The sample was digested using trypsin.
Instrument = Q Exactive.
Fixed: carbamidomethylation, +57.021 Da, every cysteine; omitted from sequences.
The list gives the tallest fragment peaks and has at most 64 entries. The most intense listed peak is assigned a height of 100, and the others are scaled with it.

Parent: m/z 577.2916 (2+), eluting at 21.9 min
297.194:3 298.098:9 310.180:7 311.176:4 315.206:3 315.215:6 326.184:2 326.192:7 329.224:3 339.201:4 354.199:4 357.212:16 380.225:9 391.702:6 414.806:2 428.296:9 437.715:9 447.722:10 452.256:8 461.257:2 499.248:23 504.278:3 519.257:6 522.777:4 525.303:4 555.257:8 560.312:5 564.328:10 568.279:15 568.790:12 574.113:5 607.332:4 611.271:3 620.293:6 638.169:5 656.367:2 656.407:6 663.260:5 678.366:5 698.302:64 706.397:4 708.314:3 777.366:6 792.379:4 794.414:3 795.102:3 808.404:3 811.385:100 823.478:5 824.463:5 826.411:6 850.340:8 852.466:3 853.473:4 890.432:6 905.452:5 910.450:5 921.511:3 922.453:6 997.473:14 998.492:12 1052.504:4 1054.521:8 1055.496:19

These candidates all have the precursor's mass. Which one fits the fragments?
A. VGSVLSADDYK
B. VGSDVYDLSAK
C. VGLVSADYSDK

A, i.e. VGSVLSADDYK.

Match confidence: almost certain, 99%
Peaks accounted for:
| m/z | ion |
|---|---|
| 310.180 | y2 |
| 357.212 | int(GSVL) |
| 499.248 | y9^2 |
| 525.303 | b6-H2O |
| 568.279 | prec-H2O^2 |
| 611.271 | y5 |
| 698.302 | y6 |
| 811.385 | y7 |
| 910.450 | y8 |
| 997.473 | y9 |
| 1054.521 | y10 |